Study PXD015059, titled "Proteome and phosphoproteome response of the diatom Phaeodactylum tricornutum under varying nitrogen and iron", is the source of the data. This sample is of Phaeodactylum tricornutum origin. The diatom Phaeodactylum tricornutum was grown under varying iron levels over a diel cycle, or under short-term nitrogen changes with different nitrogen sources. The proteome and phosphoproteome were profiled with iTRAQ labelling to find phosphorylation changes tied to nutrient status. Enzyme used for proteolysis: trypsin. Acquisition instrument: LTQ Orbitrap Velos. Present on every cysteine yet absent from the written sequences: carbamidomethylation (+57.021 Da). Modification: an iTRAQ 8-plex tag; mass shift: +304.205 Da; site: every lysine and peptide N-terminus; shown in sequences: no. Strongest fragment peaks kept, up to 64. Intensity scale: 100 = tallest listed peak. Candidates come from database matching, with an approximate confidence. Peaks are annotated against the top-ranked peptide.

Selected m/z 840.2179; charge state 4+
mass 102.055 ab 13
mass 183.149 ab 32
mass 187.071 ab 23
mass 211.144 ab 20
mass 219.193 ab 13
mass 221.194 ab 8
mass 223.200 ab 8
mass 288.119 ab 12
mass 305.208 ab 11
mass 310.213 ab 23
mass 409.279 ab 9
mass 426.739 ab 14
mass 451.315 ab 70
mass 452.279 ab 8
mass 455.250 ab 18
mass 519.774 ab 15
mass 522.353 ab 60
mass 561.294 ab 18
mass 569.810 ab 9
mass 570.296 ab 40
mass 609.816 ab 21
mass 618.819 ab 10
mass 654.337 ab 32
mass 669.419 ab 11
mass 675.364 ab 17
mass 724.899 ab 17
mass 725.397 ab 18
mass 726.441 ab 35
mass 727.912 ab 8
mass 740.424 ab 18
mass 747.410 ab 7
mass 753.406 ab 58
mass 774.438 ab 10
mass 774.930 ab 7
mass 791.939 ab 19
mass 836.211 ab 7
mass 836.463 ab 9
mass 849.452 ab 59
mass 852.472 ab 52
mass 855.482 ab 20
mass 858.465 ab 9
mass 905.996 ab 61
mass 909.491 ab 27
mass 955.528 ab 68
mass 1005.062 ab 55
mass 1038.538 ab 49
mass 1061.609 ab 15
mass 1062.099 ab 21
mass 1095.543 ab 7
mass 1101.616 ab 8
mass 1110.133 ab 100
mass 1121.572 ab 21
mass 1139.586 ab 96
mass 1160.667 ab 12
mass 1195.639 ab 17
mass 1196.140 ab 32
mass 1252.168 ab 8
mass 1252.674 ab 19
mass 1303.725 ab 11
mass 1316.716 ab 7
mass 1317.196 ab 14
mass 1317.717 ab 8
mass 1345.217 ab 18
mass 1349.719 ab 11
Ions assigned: 451.315: y1 +K | 522.353: y2 +A | 669.419: y3 +F | 726.441: y4 +G | 855.482: y5 +E | 791.939: y11++ | 849.452: y12++ +D | 905.996: y13++ +L | 955.528: y14++ +V | 1005.062: y15++ +V | 1061.609: y16++ +I | 1110.133: y17++ +P | 740.424: y17+++ | 1160.667: y18++ +T | 452.279: b1 +F | 654.337: b3 +SD | 753.406: b4 +V | 852.472: b5 +V | 909.491: b6 +G | 1038.538: b7 +E | 1139.586: b8 +T | 1349.719: b10 +PI | 1195.639: b19++ | 1252.168: b20++ +L | 1316.716: b21++ +E | 1345.217: b22++ +G | 1101.616: y17-NH3++ | 1121.572: b8-H2O | 183.149: internal-PI-CO | 187.071: internal-GE | 211.144: internal-PI | 288.119: internal-GET | 310.213: internal-PIV | 409.279: internal-PIVV | 102.055: Imm-E | 1196.140: b19++ iso1 | 1252.674: b20++ iso1
Possible identities:
1. FSDVVGETPIVVLDETDRLLEGFAK: 0.99
PTMs: only the fixed ones | Formula: C138[13C]14H245N35[15N]2O47 | Intensity explained: 77% | Neutral mass: 3356.842 Da | Order not fixed by the main ion series: S2-D3, E15-L19